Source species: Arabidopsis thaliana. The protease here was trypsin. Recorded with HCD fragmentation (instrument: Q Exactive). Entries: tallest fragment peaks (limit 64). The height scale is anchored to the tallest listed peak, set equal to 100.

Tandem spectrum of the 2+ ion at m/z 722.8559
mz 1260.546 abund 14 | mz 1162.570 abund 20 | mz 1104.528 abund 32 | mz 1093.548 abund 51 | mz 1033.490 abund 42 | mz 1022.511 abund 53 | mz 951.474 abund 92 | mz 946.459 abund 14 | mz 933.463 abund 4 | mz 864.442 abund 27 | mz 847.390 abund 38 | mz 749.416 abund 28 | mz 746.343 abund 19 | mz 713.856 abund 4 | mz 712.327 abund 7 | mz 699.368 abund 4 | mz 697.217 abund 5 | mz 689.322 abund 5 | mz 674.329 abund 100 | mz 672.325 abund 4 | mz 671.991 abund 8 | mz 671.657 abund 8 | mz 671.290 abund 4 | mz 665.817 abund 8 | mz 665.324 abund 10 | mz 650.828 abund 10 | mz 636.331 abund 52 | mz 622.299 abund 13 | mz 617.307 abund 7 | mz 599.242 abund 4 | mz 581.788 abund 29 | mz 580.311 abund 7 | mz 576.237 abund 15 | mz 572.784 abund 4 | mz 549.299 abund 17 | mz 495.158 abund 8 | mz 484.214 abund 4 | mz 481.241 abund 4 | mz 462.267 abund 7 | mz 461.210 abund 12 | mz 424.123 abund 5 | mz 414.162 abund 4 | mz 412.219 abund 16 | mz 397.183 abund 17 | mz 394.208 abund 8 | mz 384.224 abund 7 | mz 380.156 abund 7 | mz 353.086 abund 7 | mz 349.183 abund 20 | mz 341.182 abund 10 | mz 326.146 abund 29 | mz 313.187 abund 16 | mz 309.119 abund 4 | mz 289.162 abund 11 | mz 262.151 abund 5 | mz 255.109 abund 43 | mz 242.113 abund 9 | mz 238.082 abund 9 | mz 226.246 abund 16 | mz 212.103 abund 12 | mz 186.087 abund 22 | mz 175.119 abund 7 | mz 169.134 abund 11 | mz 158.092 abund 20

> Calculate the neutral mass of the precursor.
The calculation (m/z − 1.00728) × 2 returns 1443.697 Da.

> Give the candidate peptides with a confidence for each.
SGPVASVTGLN(deam)GDNR (99%)

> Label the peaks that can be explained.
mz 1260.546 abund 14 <n/a> | mz 1162.570 abund 20 <n/a> | mz 1104.528 abund 32 <y_11> | mz 1093.548 abund 51 <n/a> | mz 1033.490 abund 42 <y_10> | mz 1022.511 abund 53 <n/a> | mz 951.474 abund 92 <n/a> | mz 946.459 abund 14 <y_9> | mz 933.463 abund 4 <n/a> | mz 864.442 abund 27 <n/a> | mz 847.390 abund 38 <y_8> | mz 749.416 abund 28 <n/a> | mz 746.343 abund 19 <y_7> | mz 713.856 abund 4 <precursor-H2O++> | mz 712.327 abund 7 <n/a> | mz 699.368 abund 4 <b_8> | mz 697.217 abund 5 <n/a> | mz 689.322 abund 5 <y_6> | mz 674.329 abund 100 <n/a> | mz 672.325 abund 4 <n/a> | mz 671.991 abund 8 <n/a> | mz 671.657 abund 8 <n/a> | mz 671.290 abund 4 <n/a> | mz 665.817 abund 8 <n/a> | mz 665.324 abund 10 <n/a> | mz 650.828 abund 10 <y_13++> | mz 636.331 abund 52 <n/a> | mz 622.299 abund 13 <n/a> | mz 617.307 abund 7 <n/a> | mz 599.242 abund 4 <n/a> | mz 581.788 abund 29 <n/a> | mz 580.311 abund 7 <b_7-H2O> | mz 576.237 abund 15 <y_5> | mz 572.784 abund 4 <n/a> | mz 549.299 abund 17 <n/a> | mz 495.158 abund 8 <n/a> | mz 484.214 abund 4 <n/a> | mz 481.241 abund 4 <b_6-H2O> | mz 462.267 abund 7 <n/a> | mz 461.210 abund 12 <y_4> | mz 424.123 abund 5 <n/a> | mz 414.162 abund 4 <n/a> | mz 412.219 abund 16 <b_5> | mz 397.183 abund 17 <n/a> | mz 394.208 abund 8 <b_5-H2O> | mz 384.224 abund 7 <a_5> | mz 380.156 abund 7 <n/a> | mz 353.086 abund 7 <n/a> | mz 349.183 abund 20 <n/a> | mz 341.182 abund 10 <b_4> | mz 326.146 abund 29 <n/a> | mz 313.187 abund 16 <a_4> | mz 309.119 abund 4 <n/a> | mz 289.162 abund 11 <y_2> | mz 262.151 abund 5 <n/a> | mz 255.109 abund 43 <n/a> | mz 242.113 abund 9 <b_3> | mz 238.082 abund 9 <n/a> | mz 226.246 abund 16 <n/a> | mz 212.103 abund 12 <n/a> | mz 186.087 abund 22 <n/a> | mz 175.119 abund 7 <y_1> | mz 169.134 abund 11 <n/a> | mz 158.092 abund 20 <y_1-NH3>